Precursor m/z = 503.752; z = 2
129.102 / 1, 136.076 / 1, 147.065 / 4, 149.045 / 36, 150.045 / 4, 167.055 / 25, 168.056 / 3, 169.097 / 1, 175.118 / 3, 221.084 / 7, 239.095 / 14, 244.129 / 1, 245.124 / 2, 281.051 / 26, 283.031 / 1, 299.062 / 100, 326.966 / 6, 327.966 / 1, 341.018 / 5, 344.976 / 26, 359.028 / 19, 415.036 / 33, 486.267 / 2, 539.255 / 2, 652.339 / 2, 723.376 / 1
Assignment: GEPALGYSGR
Match confidence: fairly high, 90%
Modifications: none
Calculated mass: 1005.4880 Da
Backbone bonds with an ion: 4 of 9
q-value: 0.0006
Order not fixed by the main ion series: G1-P3, G6-G9
Ions assigned: imm. Y at 136.076 | y1 at 175.118 | y5 at 539.255 | y6 at 652.339 | y7 at 723.376

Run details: Species sampled: Arabidopsis thaliana. Conditions of this sample: genotype: PRR9:PRR9-GFP transgenic; material: seedlings; treatment: blue light 40 µmol m-2 s-1; time: 5 h blue light from ZT0 (ZT5); medium: MS medium with 3% sucrose; extract: GFP-Trap immunoprecipitation of PRR9-GFP, on-bead trypsin digest. The enzyme used for digestion was trypsin. The peptide ions were fragmented by HCD; the mass spectrometer was Orbitrap Fusion Lumos.